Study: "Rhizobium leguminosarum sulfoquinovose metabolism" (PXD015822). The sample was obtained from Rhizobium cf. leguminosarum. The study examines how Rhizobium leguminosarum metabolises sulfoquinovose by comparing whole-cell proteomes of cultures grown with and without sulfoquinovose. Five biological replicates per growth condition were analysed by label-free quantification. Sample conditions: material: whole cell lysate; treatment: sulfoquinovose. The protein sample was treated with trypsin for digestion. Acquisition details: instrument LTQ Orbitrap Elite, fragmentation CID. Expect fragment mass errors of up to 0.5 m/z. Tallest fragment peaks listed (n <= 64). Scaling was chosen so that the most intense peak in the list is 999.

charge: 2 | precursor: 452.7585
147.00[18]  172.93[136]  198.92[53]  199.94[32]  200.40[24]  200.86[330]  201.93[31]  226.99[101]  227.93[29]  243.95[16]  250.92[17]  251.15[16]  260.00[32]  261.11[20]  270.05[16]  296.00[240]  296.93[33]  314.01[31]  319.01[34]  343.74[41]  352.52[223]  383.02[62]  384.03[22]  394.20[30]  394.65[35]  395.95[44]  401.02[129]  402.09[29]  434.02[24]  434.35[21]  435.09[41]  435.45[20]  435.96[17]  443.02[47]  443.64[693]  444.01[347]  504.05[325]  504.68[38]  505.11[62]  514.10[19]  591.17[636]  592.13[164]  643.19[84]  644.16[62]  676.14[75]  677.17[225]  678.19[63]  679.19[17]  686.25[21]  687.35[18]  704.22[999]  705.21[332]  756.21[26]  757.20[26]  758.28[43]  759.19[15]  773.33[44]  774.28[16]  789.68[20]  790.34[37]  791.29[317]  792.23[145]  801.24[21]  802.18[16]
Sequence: ISLSGQTAK (very strong, 99%)
Modified residues: none
Elemental formula: C38H69N11O14
Error: -0.1 ppm
Cleavages seen: 6 of 8
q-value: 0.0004
Neutral mass: 903.502 Da
Peak identities: 704.22 y7, 443.64 prec-H2O(2+), 591.17 y6, 705.21 y7 iso1, 200.86 b2, 504.05 y5, 791.29 y8, 296.00 b3-H2O, 352.52 y7(2+), 592.13 y6 iso1, 792.23 y8 iso1, 172.93 a2, 401.02 b4, 383.02 b4-H2O, 773.33 y8-H2O, 758.28 b8, 319.01 y3, 314.01 b3, 402.09 b4 iso1, 384.03 b4-H2O iso1, 686.25 y7-H2O, 759.19 b8 iso1